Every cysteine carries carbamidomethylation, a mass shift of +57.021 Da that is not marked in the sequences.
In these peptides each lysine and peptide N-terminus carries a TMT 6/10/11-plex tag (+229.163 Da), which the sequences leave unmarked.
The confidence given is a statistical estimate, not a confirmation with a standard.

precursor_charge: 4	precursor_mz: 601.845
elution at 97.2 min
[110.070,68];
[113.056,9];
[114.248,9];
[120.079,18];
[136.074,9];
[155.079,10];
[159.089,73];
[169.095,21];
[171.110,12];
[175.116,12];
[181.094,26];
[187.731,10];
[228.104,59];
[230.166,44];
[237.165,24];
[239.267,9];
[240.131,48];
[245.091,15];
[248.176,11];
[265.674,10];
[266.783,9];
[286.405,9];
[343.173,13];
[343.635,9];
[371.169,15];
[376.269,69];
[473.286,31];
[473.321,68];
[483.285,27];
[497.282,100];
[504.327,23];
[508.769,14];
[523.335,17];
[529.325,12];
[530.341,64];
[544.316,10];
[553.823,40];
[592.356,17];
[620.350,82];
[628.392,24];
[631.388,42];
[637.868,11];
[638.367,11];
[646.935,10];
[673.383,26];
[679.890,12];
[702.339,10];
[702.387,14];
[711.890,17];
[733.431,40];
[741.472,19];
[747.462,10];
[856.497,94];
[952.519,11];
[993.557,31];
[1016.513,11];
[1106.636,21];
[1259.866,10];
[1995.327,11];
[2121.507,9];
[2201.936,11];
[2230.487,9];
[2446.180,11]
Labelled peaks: 110.07 (imm(H)), 155.08 (internal-GP), 159.09 (imm(W)), 169.10 (internal-PA), 230.17 (tag ion), 237.17 (y2^2+), 240.13 (internal-PAA), 265.67 (y3^2+), 371.17 (internal-PAAM), 376.27 (y1), 473.32 (y2), 497.28 (b6^2+), 529.33 (b2), 530.34 (y3), 553.82 (b7^2+), 628.39 (b3), 631.39 (y4), 637.87 (b9^2+), 638.37 (b9^2+ isotope), 673.38 (b10^2+), 741.47 (b4), 856.50 (b5), 993.56 (b6), 1106.64 (b7)
Candidate: WLVIDHIPAAMPTVTGPK
P(correct): 99%
Lower-ranked matches: none close
Mods: only the fixed ones
Monoisotopic mass: 2403.3754 Da
Bond coverage: 12 of 17
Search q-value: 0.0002
Neutral mass: 2403.351 Da
Residues whose order the peaks leave open: W1-L2, P8-A9, M11-V14

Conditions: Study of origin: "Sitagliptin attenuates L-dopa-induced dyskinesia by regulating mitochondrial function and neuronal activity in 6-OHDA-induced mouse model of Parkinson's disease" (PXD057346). The specimen is from Mus musculus. Recorded for this sample: run type: fraction series; material: striatum; mixed conditions: vehicle + L-dopa and sitagliptin + L-dopa; fraction: fraction 05. Digested with trypsin. Acquisition details: instrument Orbitrap Exploris 240, fragmentation HCD.